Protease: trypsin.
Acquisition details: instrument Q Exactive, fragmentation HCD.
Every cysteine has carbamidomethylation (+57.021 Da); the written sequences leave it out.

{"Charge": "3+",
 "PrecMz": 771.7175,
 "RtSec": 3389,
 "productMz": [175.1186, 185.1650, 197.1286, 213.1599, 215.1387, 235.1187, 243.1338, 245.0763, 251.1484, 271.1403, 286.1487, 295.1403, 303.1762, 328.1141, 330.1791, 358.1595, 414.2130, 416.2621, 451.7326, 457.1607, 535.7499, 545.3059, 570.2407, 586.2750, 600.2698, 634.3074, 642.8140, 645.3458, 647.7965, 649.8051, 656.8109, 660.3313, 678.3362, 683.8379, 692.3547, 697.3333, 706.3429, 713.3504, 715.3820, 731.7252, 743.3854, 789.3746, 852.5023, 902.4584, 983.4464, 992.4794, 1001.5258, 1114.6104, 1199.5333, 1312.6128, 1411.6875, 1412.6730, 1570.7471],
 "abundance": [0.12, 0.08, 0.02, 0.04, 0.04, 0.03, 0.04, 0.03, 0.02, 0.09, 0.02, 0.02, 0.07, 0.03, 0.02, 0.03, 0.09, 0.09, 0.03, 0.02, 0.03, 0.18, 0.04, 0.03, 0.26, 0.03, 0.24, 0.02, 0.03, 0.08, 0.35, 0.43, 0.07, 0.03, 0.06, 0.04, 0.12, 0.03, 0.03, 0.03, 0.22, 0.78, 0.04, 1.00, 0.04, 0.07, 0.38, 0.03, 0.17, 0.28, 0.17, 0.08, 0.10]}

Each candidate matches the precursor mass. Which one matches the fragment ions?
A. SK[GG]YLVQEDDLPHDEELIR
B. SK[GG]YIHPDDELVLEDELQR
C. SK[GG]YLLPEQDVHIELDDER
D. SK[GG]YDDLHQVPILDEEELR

Choice B, SK[GG]YIHPDDELVLEDELQR. b and y ions matched in the spectrum: 3 for A, 21 for B, 3 for C and 3 for D.

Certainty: 99%
Fragment ions:
ion	m/z
y1	175.1186
int LV-CO	185.1650
int LV	213.1599
int EL-CO	215.1387
int HP	235.1187
int EL	243.1338
int DE	245.0763
int IH	251.1484
y2-NH3	286.1487
y2	303.1762
int PDD	328.1141
b2	330.1791
int DEL	358.1595
int YIH	414.2130
y3	416.2621
y7 2+	451.7326
b8 2+	535.7499
y4	545.3059
int PDDEL	570.2407
b9 2+	600.2698
b10 2+	656.8109
y5	660.3313
b11-H2O 2+	697.3333
b11 2+	706.3429
b5	743.3854
y6	789.3746
y7	902.4584
y16 2+	992.4794
y8	1001.5258
y9	1114.6104
b9	1199.5333
b10	1312.6128
b11	1411.6875
y13	1570.7471